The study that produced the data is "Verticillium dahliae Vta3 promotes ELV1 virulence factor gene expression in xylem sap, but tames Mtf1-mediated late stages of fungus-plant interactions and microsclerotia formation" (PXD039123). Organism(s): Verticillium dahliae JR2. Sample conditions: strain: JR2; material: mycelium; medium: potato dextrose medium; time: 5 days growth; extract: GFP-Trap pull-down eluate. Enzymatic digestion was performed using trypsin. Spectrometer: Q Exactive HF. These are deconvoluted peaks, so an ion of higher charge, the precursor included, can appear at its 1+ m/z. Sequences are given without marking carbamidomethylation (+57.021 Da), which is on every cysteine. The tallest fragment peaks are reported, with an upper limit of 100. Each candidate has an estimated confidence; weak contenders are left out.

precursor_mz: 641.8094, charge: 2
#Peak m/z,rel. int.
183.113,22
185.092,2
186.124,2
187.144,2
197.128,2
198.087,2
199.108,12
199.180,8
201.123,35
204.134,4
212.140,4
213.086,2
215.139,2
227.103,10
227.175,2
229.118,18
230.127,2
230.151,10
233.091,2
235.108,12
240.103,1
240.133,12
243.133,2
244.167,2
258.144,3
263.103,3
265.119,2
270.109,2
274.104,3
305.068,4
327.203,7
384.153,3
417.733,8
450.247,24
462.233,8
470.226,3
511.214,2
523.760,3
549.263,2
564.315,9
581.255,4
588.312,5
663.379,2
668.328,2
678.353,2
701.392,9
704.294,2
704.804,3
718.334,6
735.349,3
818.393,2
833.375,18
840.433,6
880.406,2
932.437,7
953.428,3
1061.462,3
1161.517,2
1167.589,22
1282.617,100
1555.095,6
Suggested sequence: DFADRIDFQR
Probability correct: 0.90
Elemental formula: C56H83N17O18; Error: -4.6 ppm; Cleavages seen: 5 of 9; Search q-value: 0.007; Measured neutral mass: 1281.604 Da; Order not fixed by the main ion series: A3-D4, I6-D7, F8-R10
Identified fragments: {"1282.617": "parent+", "450.247": "y3+", "1167.589": "y9+", "833.375": "b7+", "235.108": "a2+", "417.733": "y6++", "263.103": "b2+", "678.353": "y5+"}